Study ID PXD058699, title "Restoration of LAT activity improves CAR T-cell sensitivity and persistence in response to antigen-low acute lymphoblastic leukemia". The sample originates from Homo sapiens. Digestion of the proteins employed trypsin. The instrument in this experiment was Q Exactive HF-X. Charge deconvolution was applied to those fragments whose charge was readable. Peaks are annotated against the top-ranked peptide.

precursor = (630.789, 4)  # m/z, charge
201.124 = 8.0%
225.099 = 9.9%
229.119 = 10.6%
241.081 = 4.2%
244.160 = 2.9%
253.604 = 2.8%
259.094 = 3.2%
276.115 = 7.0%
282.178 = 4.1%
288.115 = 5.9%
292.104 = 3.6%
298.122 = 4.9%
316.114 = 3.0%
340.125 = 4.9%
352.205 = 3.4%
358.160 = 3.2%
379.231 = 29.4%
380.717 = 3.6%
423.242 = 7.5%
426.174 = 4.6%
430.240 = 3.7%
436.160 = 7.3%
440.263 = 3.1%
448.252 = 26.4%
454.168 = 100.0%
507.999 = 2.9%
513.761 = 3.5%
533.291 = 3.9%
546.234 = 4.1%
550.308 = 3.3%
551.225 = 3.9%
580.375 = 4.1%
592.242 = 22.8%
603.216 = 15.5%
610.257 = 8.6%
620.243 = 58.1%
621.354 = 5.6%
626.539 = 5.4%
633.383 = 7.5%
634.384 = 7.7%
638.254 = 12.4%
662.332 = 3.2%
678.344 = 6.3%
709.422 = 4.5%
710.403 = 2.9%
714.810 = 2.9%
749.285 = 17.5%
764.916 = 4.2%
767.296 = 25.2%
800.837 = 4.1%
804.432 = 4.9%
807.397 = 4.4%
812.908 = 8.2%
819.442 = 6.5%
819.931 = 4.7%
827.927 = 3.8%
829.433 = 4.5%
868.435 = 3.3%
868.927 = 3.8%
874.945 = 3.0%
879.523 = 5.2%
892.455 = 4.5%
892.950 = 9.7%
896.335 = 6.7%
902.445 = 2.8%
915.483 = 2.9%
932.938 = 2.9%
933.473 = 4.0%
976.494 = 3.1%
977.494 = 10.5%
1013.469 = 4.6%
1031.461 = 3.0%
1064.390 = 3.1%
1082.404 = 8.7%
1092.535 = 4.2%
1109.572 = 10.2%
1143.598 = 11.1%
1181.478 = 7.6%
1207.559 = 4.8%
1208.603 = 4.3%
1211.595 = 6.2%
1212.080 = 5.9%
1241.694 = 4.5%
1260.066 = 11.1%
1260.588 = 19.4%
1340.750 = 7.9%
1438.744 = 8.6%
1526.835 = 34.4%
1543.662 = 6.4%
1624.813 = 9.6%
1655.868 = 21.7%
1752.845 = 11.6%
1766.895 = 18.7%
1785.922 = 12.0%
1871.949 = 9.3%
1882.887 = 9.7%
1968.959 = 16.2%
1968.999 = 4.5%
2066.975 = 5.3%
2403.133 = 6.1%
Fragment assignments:
y2 +MK(+4)	282.178
y3 +P	379.231
y4 +S(ph)	546.234
y5 +K(+4)	678.344
y6 +E	807.397
y8 +GL	977.494
y9 +D	1092.535
y10 +D	1207.559
y12 +VK(+4)	1438.744
y14 +GE	1624.813
y14^2	812.908
y16 +EE	1882.887
y18 +PS	2066.975
b2 +HS	225.099
b3 +D	340.125
b4 +N	454.168
b5 +P	551.225
b5^2	276.115
b6 +S	638.254
b7 +E	767.296
b8 +E	896.335
b10 +GE	1082.404
b11 +V	1181.478
b13^2 +K(+4)D	714.810
b14 +D	1543.662
b15^2 +G	800.837
y4-H3PO4	448.252
y5-H3PO4	580.375
y6-H3PO4	709.422
y8-H3PO4	879.523
y8-H3PO4^2	440.263
y10-H3PO4	1109.572
y11-H3PO4	1241.694
y11-H3PO4^2	621.354
y12-H3PO4	1340.750
y14-H3PO4	1526.835
y15-H3PO4	1655.868
y15-H2O^2	868.435
y15-NH3^2	868.927
y16-H3PO4^2	892.950
y16-H2O^2	932.938
y17-H3PO4	1871.949
y18-H3PO4	1968.999
b4-H2O	436.160
b6-H2O	620.243
b7-H2O	749.285
b10-H2O	1064.390
a4	426.174
a6	610.257
precursor-NH3^4	626.539
internal EV-CO	201.124
internal EV	229.119
internal EE-H2O	241.081
internal EE	259.094
internal EEG	316.114
Matches: {"HSDNPSEEGEVK(+4)DDGLEK(+4)S(ph)PMK(+4)": "99%"}
PTMs: a SILAC label on K12, a SILAC label on K18, phosphorylation on S19 and a SILAC label on K22; Share of listed intensity explained: 67%; Cleavages seen: 18 of 21; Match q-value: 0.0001; Source protein: Chromodomain-helicase-DNA-binding protein 2 (CHD2, O14647); Location: 1368-1389; Protein's organism: Homo sapiens; Order not shown by the fragments: H1-S2, G9-E10, M21-K22